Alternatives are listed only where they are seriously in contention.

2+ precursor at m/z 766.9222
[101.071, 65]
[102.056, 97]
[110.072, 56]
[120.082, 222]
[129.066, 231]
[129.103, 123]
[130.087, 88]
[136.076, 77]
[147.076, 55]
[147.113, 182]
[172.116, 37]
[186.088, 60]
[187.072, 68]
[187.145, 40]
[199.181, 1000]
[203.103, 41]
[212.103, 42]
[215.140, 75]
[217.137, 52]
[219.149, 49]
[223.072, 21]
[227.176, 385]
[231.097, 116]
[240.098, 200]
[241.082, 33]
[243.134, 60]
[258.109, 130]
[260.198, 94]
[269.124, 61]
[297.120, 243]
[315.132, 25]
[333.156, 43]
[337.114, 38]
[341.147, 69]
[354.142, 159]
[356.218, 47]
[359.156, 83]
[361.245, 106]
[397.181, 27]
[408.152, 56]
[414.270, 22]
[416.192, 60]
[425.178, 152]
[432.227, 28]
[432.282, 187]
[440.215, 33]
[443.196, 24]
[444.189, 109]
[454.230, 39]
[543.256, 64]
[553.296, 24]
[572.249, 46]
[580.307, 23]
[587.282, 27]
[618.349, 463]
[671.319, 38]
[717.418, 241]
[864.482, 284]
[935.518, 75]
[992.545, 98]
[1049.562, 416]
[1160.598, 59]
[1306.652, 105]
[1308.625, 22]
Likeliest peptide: LIEQGGAFVGEATIK (0.99)
Elemental formula: C69H113N17O22 | Theoretical neutral mass: 1531.8246 Da | Precursor error: +3.4 ppm | Matched intensity: 77% | Cleavages seen: 12 of 14 | Protein match: Tyrosine--tRNA ligase (tyrS, A0A0B7H1I0) | Protein positions: 360-374 | Residues the ladder does not order: G10-E11
Fragment matches: imm(Q) 101.071 | imm(E) 102.056 | imm(F) 120.082 | int GA 129.066 | y1-H2O 129.103 | y1-NH3 130.087 | y1 147.113 | int QG 186.088 | int GE 187.072 | int TI-CO 187.145 | a2 199.181 | int TI 215.140 | b2 227.176 | int EQ-H2O 240.098 | int IE 243.134 | int EQ 258.109 | y2 260.198 | int EQG-H2O 297.120 | int EQG 315.132 | int GGAF 333.156 | b3 356.218 | int GEAT 359.156 | y3 361.245 | y4-H2O 414.270 | y4 432.282 | b6-H2O 580.307 | y6 618.349 | y7 717.418 | y8 864.482 | y9 935.518 | y10 992.545 | y11 1049.562 | y12-NH3 1160.598 | y13 1306.652

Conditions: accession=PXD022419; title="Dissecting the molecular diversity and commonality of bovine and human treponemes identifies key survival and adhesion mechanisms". The peptides come from proteins digested with trypsin. The peptides were measured on Q Exactive.